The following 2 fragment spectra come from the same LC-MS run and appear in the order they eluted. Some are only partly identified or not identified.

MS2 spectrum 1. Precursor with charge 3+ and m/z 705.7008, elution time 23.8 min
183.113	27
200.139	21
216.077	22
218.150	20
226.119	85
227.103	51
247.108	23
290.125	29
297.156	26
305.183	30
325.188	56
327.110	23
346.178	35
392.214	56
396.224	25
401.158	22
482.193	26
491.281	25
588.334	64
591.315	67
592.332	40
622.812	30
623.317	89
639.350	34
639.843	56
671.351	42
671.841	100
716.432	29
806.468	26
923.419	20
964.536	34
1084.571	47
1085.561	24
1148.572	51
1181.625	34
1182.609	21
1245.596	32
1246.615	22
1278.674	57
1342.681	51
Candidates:
1) APQVYTIPPPKEQM[Oxidation]AK[Carboxymethyl]DK (0.30)
2) APQVYTIPPPKEQM[Oxidation]AKDK[Carboxymethyl] (0.05)
Neutral mass: 2114.081 Da
Identified fragments (best match):
183.113	27	none
200.139	21	none
216.077	22	none
218.150	20	none
226.119	85	none
227.103	51	none
247.108	23	none
290.125	29	none
297.156	26	b3
305.183	30	none
325.188	56	int. PQV
327.110	23	none
346.178	35	none
392.214	56	none
396.224	25	b4
401.158	22	none
482.193	26	none
491.281	25	none
588.334	64	b11-NH3²⁺
591.315	67	y10-CH4SO²⁺
592.332	40	none
622.812	30	none
623.317	89	y10²⁺
639.350	34	none
639.843	56	y11-CH4SO²⁺
671.351	42	none
671.841	100	y11²⁺
716.432	29	none
806.468	26	none
923.419	20	y7
964.536	34	none
1084.571	47	y9-CH4SO
1085.561	24	none
1148.572	51	y9
1181.625	34	y10-CH4SO
1182.609	21	none
1245.596	32	y10
1246.615	22	none
1278.674	57	y11-CH4SO
1342.681	51	y11

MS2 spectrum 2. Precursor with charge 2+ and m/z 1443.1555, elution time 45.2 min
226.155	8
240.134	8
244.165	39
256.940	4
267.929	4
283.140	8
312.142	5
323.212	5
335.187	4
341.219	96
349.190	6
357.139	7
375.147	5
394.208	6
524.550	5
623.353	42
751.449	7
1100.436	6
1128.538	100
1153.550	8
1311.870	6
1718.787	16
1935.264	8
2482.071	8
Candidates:
1) ASESVDSYGNSFM[Oxidation]HWYQQKPGQPPK with an M+1 precursor (0.45)
2) ASESVDSYGNSFMHW[Oxidation]YQQKPGQPPK with an M+1 precursor (0.05)
Neutral mass: 2884.296 Da (M+1 peak)
Identified fragments (best match):
226.155	8	y2-H2O
240.134	8	none
244.165	39	y2
256.940	4	none
267.929	4	none
283.140	8	int. PGQ
312.142	5	none
323.212	5	none
335.187	4	none
341.219	96	y3
349.190	6	none
357.139	7	b4-H2O
375.147	5	b4
394.208	6	none
524.550	5	none
623.353	42	y6
751.449	7	y7
1100.436	6	none
1128.538	100	none
1153.550	8	none
1311.870	6	none
1718.787	16	none
1935.264	8	none
2482.071	8	none

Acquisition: Digestion protease: trypsin. Data were collected with HCD fragmentation on Q Exactive.